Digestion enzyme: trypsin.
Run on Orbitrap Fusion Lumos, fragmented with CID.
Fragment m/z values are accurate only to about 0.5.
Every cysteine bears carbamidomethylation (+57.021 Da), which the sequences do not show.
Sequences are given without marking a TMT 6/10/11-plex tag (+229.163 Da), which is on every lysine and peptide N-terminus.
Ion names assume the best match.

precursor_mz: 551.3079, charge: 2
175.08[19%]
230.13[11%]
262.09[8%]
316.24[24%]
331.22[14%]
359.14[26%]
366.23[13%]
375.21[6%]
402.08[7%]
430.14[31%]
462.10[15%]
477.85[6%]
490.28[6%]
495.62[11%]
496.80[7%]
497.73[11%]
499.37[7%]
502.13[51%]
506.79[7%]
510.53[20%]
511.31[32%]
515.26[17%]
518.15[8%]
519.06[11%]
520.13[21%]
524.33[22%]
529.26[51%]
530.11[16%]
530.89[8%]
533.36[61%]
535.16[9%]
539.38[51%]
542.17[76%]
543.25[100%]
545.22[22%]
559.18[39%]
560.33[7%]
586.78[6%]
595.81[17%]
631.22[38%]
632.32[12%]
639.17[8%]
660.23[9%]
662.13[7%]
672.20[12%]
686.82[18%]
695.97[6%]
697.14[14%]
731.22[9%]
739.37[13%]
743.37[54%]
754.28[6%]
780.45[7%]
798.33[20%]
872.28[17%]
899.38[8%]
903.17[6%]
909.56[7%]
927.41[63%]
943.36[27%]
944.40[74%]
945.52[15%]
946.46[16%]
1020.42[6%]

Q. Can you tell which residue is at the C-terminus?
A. Arginine, written R.

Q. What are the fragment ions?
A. 175.08 y1, 462.10 y4, 559.18 y5, 672.20 y6, 743.37 y7, 359.14 b1, 430.14 b2, 543.25 b3, 798.33 b6, 927.41 b7, 780.45 b6-H2O, 331.22 a1, 402.08 a2, 515.26 a3, 899.38 a7, 542.17 prec-H2O^2, 560.33 y5 isotope

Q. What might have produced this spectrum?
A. EALPGTER (confidence 99%)

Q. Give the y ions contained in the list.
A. y1, y4, y5, y6 and y7.

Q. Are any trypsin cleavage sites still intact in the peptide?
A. No site was missed.

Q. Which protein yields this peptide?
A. Chitinase-3-like protein 1 (A0A8D1KL36), residues 254 to 261; it is shared, with other genes numbering 8.

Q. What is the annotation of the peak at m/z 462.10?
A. m/z 462.10 represents y4, namely the last 4 residues (GTER), charge 1+.